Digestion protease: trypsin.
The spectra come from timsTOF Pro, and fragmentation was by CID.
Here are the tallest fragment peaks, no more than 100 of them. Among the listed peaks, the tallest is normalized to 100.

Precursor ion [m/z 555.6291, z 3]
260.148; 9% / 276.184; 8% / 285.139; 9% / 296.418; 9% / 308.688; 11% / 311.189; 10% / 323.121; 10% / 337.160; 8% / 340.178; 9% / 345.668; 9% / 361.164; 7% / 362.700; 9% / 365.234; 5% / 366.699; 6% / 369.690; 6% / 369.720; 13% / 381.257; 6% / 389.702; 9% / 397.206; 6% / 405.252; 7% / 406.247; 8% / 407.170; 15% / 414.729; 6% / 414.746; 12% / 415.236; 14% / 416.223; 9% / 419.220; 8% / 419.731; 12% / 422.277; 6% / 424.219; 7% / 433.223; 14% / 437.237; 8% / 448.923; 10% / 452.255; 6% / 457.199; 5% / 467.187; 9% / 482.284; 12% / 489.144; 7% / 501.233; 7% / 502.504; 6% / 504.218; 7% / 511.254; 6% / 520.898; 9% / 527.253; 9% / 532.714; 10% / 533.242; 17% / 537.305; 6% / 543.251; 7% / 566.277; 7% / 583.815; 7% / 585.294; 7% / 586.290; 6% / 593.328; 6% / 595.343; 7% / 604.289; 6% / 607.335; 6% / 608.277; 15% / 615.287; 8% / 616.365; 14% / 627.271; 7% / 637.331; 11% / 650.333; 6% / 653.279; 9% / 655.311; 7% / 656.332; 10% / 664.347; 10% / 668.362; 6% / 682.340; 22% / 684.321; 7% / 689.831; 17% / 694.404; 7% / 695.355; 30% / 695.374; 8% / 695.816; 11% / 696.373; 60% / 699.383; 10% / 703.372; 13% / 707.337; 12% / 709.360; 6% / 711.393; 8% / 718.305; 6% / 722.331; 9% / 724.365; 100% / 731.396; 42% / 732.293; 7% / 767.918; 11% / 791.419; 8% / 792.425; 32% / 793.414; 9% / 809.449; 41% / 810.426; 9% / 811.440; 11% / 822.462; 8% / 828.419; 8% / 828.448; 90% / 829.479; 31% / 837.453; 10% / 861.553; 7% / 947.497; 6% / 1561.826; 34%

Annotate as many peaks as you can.
422.277	y3 +FKK
616.365	y5 +GH
308.688	y5^2+
731.396	y6 +N(+0.98)
828.448	y7 +P
414.729	y7^2+
703.372	y12^2+
260.148	b2 +MK
397.206	b3 +H
511.254	b4 +N
724.365	b6 +NV
837.453	b7 +I
419.220	b7^2+
405.252	y3-17
608.277	b5-17
707.337	b6-17
696.373	a6
407.170	int PN(+0.98)GH
682.340	int PN(+0.98)GHFK

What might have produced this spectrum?
MKHNNVIPN(+0.98)GHFKK
Est. probability: 0.99
Not ruled out: n/a